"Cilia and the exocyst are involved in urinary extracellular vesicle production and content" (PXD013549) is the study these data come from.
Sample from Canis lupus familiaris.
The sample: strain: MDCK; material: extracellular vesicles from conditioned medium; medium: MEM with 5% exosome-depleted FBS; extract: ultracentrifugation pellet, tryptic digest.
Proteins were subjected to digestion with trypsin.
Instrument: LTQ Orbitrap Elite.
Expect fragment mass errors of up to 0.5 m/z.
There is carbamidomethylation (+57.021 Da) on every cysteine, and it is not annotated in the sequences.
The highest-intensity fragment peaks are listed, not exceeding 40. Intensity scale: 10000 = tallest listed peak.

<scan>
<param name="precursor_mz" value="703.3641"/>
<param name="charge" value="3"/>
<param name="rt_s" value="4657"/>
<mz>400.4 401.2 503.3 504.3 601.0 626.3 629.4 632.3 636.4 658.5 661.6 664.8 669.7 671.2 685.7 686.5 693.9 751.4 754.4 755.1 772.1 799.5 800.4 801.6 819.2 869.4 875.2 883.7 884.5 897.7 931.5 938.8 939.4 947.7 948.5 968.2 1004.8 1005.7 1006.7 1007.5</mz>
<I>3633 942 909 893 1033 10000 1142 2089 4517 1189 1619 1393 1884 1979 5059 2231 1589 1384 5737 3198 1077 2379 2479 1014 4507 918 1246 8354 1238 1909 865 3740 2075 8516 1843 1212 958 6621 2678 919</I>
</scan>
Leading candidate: TLQEEHVAVAQLREEAER - 90%
Modified residues: none | Elemental formula: C88H146N28O32 | Monoisotopic mass: 2107.0658 Da | Error: +2.2 ppm | Matched intensity: 37% | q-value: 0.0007 | Neutral mass: 2107.070 Da | Order not fixed by the main ion series: T1-L2, V9-R18
Peak annotations: 601.0: y10++, 632.3: y16+++, 636.4: y11++, 685.7: y12++, 754.4: y13++, 819.2: y14++, 883.7: y15++, 947.7: y16++